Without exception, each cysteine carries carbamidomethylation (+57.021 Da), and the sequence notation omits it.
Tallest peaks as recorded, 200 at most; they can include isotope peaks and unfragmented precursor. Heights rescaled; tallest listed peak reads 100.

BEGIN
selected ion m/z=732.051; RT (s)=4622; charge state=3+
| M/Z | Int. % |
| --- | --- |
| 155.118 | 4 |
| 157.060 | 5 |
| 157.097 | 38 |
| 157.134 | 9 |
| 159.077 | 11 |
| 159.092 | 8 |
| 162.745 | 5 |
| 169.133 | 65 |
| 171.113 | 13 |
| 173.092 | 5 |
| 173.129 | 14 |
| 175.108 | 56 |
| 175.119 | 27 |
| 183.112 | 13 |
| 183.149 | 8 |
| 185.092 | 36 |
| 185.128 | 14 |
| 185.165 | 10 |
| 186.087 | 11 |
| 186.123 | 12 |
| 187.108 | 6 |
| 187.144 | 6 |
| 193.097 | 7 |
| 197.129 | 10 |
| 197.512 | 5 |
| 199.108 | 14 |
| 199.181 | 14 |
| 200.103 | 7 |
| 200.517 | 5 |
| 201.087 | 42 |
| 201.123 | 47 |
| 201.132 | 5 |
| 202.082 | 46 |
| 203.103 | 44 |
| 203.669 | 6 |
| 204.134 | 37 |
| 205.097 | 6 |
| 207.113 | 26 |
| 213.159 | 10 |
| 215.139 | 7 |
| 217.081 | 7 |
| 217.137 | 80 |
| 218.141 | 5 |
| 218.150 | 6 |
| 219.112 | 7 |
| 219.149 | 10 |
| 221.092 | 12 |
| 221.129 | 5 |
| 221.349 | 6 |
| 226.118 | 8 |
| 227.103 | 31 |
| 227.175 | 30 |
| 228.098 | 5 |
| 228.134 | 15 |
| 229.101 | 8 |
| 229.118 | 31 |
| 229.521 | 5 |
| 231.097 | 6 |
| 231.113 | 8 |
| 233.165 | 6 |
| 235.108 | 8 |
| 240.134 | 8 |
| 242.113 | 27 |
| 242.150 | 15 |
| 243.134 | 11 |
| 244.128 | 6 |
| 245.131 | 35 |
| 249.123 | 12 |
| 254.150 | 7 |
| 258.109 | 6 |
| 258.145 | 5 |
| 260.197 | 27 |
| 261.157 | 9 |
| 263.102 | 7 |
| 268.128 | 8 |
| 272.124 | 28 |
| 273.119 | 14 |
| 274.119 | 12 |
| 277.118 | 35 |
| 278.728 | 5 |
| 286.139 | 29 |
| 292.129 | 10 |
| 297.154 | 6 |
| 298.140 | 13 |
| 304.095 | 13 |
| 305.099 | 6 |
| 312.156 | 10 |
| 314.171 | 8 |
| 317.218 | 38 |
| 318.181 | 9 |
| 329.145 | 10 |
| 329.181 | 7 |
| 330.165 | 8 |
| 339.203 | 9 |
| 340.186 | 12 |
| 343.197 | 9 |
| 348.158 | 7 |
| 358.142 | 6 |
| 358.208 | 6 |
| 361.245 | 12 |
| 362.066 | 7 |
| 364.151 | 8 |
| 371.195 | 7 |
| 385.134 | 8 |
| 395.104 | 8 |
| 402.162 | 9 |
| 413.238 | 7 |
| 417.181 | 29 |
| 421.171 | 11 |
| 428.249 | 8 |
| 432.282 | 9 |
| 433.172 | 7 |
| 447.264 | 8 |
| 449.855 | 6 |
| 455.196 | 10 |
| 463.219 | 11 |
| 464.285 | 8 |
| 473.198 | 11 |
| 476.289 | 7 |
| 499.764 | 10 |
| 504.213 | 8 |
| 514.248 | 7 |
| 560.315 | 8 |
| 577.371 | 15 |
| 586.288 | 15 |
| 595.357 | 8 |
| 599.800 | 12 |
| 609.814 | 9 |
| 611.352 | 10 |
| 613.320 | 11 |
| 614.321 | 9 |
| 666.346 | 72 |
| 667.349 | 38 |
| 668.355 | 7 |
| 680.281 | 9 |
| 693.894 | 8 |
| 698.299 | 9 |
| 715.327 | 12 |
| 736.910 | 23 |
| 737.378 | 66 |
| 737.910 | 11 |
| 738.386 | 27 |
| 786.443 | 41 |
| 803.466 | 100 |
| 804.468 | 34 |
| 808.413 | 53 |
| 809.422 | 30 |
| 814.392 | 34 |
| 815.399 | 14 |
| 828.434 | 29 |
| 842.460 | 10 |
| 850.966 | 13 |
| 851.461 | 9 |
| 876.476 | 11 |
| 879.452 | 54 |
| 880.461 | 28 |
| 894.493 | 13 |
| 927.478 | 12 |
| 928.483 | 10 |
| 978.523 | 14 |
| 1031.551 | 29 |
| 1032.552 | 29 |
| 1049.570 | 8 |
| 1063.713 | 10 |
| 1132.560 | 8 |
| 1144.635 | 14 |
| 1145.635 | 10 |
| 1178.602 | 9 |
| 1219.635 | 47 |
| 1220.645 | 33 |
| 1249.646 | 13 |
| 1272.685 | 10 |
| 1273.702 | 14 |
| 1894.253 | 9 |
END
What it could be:
* TTGSFEVSIQLHSEVFATLK	almost certain
PTMs: none
Elemental formula: C99H156N24O32
Calculated mass: 2193.1317 Da
Bonds covered: 11 of 19
From protein: Large ribosomal subunit protein bL9 (rplI, B6EMP3)
Species: Aliivibrio salmonicida
Precursor neutral mass: 2193.131 Da
Identified fragments: 175.108 [a2]; 203.103 [b2]; 786.443 [y14^2]; 185.092 [b2-H2O]; 1031.551 [y9]; 1032.552 [y9 M+1]; 242.113 [b3-H2O]; 260.197 [y2]; 736.910 [y13^2]; 1144.635 [y10]; 894.493 [y8]; 850.966 [y15^2]; 274.119 [int. GSF-H2O]; 361.245 [y3]; 463.219 [int. SFEV]; 876.476 [y8-H2O]; 421.171 [int. GSFE]; 292.129 [int. GSF]; 1145.635 [y10 M+1]; 1272.685 [y11]; 329.145 [b4-H2O]; 432.282 [y4]; 851.461 [y15^2 M+1]; 318.181 [int. VFA]; 364.151 [int. SFE]; 428.249 [int. VSIQ]; 329.181 [int. SIQ]

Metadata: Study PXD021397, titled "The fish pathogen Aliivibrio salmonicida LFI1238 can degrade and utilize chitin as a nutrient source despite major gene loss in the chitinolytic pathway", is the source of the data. organism=Aliivibrio salmonicida LFI1238. Experimental condition: strain: LFI1238; medium: minimal medium with 1% beta-chitin as sole carbon source; time: mid-exponential phase. The proteins were cleaved with trypsin. Data were collected with HCD fragmentation on Q Exactive.